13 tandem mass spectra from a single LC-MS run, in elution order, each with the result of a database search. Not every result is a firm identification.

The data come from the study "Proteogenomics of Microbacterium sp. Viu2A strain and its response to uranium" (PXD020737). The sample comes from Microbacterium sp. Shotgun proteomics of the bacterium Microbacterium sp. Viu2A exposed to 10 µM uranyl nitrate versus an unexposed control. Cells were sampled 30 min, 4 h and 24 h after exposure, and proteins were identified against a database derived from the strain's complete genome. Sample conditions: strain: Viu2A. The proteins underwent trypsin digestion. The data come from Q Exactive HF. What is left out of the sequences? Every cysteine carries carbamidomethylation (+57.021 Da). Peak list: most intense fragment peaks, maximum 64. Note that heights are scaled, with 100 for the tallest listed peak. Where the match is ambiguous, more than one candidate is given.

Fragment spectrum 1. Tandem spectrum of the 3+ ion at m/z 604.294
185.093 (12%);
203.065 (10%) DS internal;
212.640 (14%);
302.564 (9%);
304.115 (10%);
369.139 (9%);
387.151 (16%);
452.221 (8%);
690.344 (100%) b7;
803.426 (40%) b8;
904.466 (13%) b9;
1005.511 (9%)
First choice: FVALGDSLTEGLCDASR, weak, 60%; or anything else, weak, 40%
Neutral mass: 1809.860 Da

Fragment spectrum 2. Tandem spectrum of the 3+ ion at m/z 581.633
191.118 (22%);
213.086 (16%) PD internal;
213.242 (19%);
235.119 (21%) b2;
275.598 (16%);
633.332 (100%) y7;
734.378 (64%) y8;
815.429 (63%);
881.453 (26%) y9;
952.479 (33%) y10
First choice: HPDVDKVAFTGSTGVGR, strong, 90%
Neutral mass: 1741.877 Da

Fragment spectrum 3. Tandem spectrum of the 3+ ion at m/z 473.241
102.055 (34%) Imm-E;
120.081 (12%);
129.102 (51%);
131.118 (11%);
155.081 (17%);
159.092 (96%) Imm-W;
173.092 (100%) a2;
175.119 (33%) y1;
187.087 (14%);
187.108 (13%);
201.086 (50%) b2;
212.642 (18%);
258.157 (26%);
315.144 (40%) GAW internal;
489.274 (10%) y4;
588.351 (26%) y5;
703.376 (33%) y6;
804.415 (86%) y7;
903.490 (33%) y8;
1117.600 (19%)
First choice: AEGAWVTDVEGKR, very strong, 99%
Neutral mass: 1416.701 Da

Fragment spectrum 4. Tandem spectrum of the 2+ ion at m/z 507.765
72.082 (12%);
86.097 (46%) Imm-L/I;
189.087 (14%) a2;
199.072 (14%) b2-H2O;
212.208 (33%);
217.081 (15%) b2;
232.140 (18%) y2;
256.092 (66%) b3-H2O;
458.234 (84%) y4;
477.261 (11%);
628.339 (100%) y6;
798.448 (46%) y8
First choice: DTGLGLPEGR, strong, 90%
Neutral mass: 1013.515 Da

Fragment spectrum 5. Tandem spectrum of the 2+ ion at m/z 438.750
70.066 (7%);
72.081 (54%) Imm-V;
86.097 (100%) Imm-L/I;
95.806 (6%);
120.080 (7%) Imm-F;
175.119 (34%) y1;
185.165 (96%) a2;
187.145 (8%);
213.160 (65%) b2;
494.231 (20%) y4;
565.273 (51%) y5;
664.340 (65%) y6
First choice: VLVAFGDR, very strong, 99%
Neutral mass: 875.485 Da

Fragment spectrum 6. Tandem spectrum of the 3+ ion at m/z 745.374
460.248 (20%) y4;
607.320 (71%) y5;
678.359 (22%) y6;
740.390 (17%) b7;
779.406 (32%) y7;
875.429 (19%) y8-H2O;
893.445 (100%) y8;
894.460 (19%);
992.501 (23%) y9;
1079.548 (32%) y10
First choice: KGTPQEVANETSVNTAFGVER, strong, 90%
Neutral mass: 2233.100 Da

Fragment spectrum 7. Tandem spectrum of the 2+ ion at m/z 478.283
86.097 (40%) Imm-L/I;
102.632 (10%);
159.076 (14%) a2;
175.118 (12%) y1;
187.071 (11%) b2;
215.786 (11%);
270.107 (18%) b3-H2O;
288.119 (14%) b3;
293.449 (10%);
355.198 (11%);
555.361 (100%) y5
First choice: DATLPLVAR, very strong, 99%
Neutral mass: 954.551 Da

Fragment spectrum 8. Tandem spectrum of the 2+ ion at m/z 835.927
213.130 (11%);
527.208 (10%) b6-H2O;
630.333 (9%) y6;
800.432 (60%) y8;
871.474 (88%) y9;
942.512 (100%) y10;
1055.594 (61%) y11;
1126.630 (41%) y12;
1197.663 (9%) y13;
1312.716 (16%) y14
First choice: AASEDAALAAGLNVQGGR, strong, 90%
Neutral mass: 1669.839 Da

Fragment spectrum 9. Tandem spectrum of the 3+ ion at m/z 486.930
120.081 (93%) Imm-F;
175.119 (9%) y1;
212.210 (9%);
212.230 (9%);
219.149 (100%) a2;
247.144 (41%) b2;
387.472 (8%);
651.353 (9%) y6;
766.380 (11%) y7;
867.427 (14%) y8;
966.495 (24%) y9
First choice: FVFVVTDGGYAKR, very strong, 99%
Neutral mass: 1457.768 Da

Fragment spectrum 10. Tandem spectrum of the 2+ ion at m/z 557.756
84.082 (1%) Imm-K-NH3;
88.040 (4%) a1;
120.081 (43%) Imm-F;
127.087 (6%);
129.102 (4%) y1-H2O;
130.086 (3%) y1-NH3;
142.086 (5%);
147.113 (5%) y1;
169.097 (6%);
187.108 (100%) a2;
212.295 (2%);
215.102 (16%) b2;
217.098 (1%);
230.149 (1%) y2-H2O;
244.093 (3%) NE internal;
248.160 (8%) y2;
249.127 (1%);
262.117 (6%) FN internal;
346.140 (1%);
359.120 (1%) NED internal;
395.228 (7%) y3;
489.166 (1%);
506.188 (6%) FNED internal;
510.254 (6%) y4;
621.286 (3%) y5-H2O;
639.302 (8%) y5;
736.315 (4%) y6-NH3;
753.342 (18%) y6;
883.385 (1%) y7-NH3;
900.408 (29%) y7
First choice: DVFNEDFTK, very strong, 99%
Neutral mass: 1113.497 Da

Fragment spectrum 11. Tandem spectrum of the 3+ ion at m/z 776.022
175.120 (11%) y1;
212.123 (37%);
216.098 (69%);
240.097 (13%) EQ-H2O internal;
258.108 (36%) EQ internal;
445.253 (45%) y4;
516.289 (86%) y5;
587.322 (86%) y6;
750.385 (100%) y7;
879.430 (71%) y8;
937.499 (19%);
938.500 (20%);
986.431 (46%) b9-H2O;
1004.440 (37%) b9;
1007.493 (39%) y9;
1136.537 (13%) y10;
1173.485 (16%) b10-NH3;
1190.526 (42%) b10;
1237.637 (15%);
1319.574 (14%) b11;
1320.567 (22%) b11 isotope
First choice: EGFDAQREAWEQEYAAAQAR, strong, 90%
Neutral mass: 2325.044 Da

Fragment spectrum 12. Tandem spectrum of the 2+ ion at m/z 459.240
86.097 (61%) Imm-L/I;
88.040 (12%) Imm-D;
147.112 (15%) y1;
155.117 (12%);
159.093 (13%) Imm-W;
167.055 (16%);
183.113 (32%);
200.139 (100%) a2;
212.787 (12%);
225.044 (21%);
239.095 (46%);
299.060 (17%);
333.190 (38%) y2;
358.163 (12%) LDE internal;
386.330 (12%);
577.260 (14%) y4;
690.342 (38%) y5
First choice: NLLDEWK, very strong, 98%
Neutral mass: 916.465 Da

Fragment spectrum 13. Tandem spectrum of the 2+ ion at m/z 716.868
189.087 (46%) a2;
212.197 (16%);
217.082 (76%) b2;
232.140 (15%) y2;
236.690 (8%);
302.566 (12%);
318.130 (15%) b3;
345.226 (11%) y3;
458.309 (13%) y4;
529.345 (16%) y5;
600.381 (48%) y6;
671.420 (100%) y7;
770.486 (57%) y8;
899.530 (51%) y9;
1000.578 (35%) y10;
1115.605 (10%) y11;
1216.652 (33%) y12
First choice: SETDTEVAAALLGR, strong, 85%; or SETDTEVAAALIGR, very weak, 10%
The I/L forms fit the peaks equally well.
Neutral mass: 1431.721 Da